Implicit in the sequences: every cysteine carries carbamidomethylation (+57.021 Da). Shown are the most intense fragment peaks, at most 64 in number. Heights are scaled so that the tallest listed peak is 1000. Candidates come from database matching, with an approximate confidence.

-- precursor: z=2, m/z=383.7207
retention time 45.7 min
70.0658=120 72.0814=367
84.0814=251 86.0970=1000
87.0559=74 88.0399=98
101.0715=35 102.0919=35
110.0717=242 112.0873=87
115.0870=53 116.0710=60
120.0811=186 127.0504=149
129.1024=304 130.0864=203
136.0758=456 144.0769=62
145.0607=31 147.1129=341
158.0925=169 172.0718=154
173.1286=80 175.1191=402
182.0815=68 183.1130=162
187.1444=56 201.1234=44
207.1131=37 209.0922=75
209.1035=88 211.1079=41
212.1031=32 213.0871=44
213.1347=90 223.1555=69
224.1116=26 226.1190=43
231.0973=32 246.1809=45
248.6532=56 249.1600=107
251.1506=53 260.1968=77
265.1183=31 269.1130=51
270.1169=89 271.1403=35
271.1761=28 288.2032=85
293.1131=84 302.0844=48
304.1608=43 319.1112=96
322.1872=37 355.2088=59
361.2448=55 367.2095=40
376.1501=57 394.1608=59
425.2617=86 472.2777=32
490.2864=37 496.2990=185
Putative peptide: NGVAHIR (98%)
Molecular formula: C32H55N13O9
Intensity explained: 41%
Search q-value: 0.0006
Protein's organism: Staphylococcus aureus
Termini: one end was not made by the enzyme
Order not shown by the fragments: N1-G2
Interpreted peaks: 72.0814 is imm. V | 86.0970 is imm. L/I | 87.0559 is a1 | 110.0717 is imm. H | 112.0873 is imm. R-NH3 | 144.0769 is a2 | 158.0925 is y1-NH3 | 172.0718 is b2 | 175.1191 is y1 | 248.6532 is y4²⁺ | 271.1403 is b3 | 271.1761 is y2-NH3 | 288.2032 is y2 | 322.1872 is internal AHI | 425.2617 is y3 | 496.2990 is y4

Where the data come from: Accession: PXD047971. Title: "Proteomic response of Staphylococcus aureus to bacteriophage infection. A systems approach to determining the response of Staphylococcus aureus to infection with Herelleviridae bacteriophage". The biological material was derived from Staphylococcus aureus. Sample conditions: strain: SA191REV (sequence type 239); material: cells; medium: LB. Proteolytic enzyme: trypsin. The measurements were made on Q Exactive HF.